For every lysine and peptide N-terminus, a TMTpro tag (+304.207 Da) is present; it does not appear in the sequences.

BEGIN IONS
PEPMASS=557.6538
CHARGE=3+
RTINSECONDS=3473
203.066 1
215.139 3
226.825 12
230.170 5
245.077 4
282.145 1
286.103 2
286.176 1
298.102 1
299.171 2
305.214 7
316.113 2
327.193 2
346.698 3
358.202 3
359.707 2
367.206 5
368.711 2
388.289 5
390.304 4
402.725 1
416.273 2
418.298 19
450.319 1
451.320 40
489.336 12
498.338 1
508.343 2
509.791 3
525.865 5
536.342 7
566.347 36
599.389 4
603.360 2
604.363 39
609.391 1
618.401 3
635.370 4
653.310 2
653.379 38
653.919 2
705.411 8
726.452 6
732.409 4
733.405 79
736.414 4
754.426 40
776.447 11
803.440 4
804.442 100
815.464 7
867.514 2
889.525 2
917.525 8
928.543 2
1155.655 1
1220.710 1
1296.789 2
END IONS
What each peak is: internal SD = 203.066, internal IT = 215.139, internal DE = 245.077, internal AIT = 286.176, internal ADE-H2O = 298.102, whole tag = 305.214, internal ADE = 316.113, y3++ = 327.193, y4-H2O++ = 368.711, a1 = 390.304, b1 = 418.298, y1 = 451.320, b2 = 489.336, y2 = 566.347, b3 = 604.363, y3-H2O = 635.370, y3 = 653.379, a4 = 705.411, b4 = 733.405, y4-H2O = 736.414, y4 = 754.426, a5 = 776.447, b5 = 804.442, y5 = 867.514, a6 = 889.525, b6 = 917.525
Call: IADEAITSDK
Assignment confidence: 99%
Alternatives: none in contention
Modified residues: only the fixed ones; Monoisotopic mass: 1669.9384 Da; Precursor error: +0.7 ppm; Intensity explained: 82%; Bonds covered: 9 of 9; Protein: Cell wall surface anchor family protein (Bd2872, Q6MJA9); Organism: Bdellovibrio bacteriovorus

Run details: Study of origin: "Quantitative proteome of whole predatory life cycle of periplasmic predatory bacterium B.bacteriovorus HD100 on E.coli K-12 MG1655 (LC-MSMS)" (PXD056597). The material is from Bdellovibrio bacteriovorus HD100. Experimental condition: strain: HD100 and K-12 MG1655; material: cell pellet; genotype: wild type; medium: Ca/HEPES buffer. Digestion protease: trypsin. Instrument = Orbitrap Fusion Lumos.